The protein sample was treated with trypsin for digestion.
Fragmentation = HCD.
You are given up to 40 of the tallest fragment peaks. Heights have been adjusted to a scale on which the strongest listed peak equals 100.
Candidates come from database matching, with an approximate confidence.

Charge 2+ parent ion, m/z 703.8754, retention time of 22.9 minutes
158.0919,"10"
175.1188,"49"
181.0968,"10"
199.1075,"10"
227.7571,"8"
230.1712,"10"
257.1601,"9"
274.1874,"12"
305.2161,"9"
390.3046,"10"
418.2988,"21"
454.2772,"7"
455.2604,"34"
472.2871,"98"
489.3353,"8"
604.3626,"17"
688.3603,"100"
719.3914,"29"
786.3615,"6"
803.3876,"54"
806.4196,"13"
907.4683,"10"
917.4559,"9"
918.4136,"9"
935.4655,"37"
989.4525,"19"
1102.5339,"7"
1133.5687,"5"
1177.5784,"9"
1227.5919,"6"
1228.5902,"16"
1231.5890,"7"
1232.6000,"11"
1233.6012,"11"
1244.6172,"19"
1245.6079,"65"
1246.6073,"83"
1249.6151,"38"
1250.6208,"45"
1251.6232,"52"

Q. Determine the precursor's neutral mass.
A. That works out to 1405.736 Da: (m/z − 1.00728) × 2.

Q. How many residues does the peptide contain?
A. 10 residues in total.

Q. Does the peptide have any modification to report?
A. Yes, namely a TMTpro tag on the N-terminus.

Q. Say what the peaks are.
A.
y1: 175.1188
y2: 274.1874
y4: 472.2871
y6: 688.3603
y7: 803.3876
y8: 918.4136
y9: 989.4525
b1: 418.2988
b2: 489.3353
b3: 604.3626
b4: 719.3914
b5: 806.4196
b6: 935.4655
b8: 1133.5687
y1-NH3: 158.0919
y2-NH3: 257.1601
y4-H2O: 454.2772
y4-NH3: 455.2604
y7-NH3: 786.3615
b6-H2O: 917.4559
a1: 390.3046
a6: 907.4683
internal-PT-H2O: 181.0968
internal-PT: 199.1075
intact tag: 305.2161

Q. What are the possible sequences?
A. (tmtpro)-LADDSEPTVR, 99%

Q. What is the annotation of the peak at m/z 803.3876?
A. The peak at m/z 803.3876 belongs to y7, i.e. the last 7 residues (DSEPTVR), charge 1+.